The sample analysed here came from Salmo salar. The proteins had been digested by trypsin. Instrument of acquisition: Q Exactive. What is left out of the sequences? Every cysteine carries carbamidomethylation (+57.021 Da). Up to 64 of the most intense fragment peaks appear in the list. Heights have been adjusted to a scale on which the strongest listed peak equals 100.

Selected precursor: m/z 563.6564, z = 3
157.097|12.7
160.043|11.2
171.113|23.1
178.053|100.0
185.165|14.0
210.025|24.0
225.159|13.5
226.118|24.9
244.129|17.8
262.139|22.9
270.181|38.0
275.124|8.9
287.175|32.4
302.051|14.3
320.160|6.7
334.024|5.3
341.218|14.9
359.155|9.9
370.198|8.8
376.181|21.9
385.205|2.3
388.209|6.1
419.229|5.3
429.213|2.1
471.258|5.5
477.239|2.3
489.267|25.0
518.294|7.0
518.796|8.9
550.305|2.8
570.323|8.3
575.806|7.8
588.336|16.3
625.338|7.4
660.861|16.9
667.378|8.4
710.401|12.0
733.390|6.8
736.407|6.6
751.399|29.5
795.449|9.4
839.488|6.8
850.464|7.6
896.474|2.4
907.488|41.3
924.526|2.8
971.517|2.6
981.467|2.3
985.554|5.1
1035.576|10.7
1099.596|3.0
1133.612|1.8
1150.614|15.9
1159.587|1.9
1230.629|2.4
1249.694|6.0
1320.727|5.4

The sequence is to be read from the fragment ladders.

The precursor m/z of 563.6564 at charge 3+ translates to a neutral mass of 1687.947 Da.

y series from the C-terminal end, starting value H2O + H+ (19.018):
y2 262.139: +243.121 = tentatively D + K, or R + S, order unknown
y3 376.181: +114.042 = N
y4 489.267: +113.086 = L/I
y5 588.336: +99.069 = V
y6 751.399: +163.063 = Y
y7 850.464: +99.065 = V
y8 907.488: +57.024 = G
y9 1035.576: +128.088 = K
y10 1150.614: +115.038 = D
y11 1249.694: +99.080 = V
y12 1320.727: +71.033 = A
Mass difference, last y ion to MH+: 368.23 = an unread stretch

With a proton (1.007) as the starting point, the b ladder from the N-terminus reads:
b? 157.097: +156.090 = tentatively R, or G + V, order unknown
b? 270.181: +113.084 = L/I
b? 839.488: +569.307 = an unread stretch

From b 270.181, y 1320.727 and the neutral mass: 99.05 = V

Putting the steps together: {156.090}LVAVDKGVYVLN{243.121}. This is not a full sequence. I and L are not distinguished.

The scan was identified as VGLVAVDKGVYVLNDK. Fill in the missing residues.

VG accounts for the 156.090 gap (calc. 156.090).
DK accounts for the 243.121 gap (calc. 243.122).
Peptide mass: 1687.951 Da (calculated).

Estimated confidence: 99%
Fragment annotation: y8 907.488, b3 270.181, y6 751.399, y4 489.267, GL internal 171.113, y2 262.139, y3 376.181, y2-H2O 244.129, y12++ 660.861, y5 588.336, y10 1150.614, GLVA internal 341.218, b2 157.097, y13++ 710.401, y9 1035.576, y3-NH3 359.155, y15++ 795.449, y9++ iso1 518.796, y5-H2O 570.323, y10++ 575.806, y7 850.464, y11++ 625.338, y9++ 518.294, b9 839.488, y6-H2O 733.390, GVY internal 320.160, y11 1249.694, y4-H2O 471.258, y12 1320.727, GVYV internal 419.229, VAVD internal 385.205